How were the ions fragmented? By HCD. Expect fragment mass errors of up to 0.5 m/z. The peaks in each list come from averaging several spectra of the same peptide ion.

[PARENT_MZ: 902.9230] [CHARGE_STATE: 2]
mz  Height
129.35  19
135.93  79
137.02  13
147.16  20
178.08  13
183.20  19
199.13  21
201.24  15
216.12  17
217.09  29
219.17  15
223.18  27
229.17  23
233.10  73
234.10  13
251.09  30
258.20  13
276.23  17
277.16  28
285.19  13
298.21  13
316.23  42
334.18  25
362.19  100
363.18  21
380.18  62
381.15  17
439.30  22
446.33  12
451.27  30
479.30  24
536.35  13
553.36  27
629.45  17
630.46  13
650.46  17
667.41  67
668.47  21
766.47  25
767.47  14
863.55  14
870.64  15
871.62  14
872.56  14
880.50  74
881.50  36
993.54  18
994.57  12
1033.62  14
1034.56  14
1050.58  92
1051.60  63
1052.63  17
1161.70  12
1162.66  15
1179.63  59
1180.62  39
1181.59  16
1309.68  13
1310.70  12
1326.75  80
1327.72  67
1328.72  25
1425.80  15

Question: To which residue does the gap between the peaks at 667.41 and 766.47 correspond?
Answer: That is a gap of 99.06, so it matches valine (V) (residue mass 99.07).

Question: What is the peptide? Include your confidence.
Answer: YSEVFEGINVNNYEK (0.99)

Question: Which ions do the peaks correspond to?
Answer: 147.16 [y1], 276.23 [y2], 439.30 [y3], 553.36 [y4], 667.41 [y5], 766.47 [y6], 880.50 [y7], 993.54 [y8], 1050.58 [y9], 1179.63 [y10], 1326.75 [y11], 1425.80 [y12], 251.09 [b2], 380.18 [b3], 479.30 [b4], 258.20 [y2-H2O], 536.35 [y4-NH3], 1033.62 [y9-NH3], 1162.66 [y10-NH3], 1309.68 [y11-NH3], 233.10 [b2-H2O], 362.19 [b3-H2O], 223.18 [a2], 451.27 [a4], 363.18 [b3-H2O iso1], 381.15 [b3 iso1], 668.47 [y5 iso1], 767.47 [y6 iso1], 881.50 [y7 iso1], 994.57 [y8 iso1], 1051.60 [y9 iso1], 1180.62 [y10 iso1], 1310.70 [y11-NH3 iso1], 1327.72 [y11 iso1]

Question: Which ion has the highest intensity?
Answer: What appears at m/z 362.19 is b3-H2O, namely the first 3 residues (YSE), charge 1+ after loss of water.